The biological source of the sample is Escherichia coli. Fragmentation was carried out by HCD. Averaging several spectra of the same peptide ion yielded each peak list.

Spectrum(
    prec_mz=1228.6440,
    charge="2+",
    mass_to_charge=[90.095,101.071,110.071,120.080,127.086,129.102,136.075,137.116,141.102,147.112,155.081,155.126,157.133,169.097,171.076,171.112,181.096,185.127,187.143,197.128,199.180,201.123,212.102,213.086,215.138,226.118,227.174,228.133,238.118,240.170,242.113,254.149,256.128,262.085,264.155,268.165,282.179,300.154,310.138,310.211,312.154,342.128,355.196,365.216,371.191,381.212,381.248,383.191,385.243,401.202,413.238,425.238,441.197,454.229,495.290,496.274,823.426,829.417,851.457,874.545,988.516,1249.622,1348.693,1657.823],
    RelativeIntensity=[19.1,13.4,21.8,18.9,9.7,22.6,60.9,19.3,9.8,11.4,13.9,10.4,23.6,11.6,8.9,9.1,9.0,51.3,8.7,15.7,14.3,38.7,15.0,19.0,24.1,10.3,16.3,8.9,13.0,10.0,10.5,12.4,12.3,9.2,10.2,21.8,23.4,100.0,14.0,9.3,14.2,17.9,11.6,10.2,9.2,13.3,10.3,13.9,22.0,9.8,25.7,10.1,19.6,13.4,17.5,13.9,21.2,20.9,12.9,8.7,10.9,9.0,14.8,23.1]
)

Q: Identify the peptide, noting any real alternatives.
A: ALDILTATPPDVFNHNLENVPR[+10.0083], 99%

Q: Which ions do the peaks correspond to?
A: 110.071 is H immonium; 120.080 is F immonium; 157.133 is a2; 185.127 is b2; 282.179 is y2; 300.154 is b3; 310.138 is PPD internal; 312.154 is PDV internal; 371.191 is TATP internal; 381.248 is y3; 385.243 is a4; 413.238 is b4; 495.290 is y4; 829.417 is y14++; 851.457 is y7; 988.516 is y8; 1249.622 is y10; 1348.693 is y11; 1657.823 is y14

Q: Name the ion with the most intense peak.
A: Peak m/z 300.154 -> b3: the first 3 residues (ALD), charge 1+.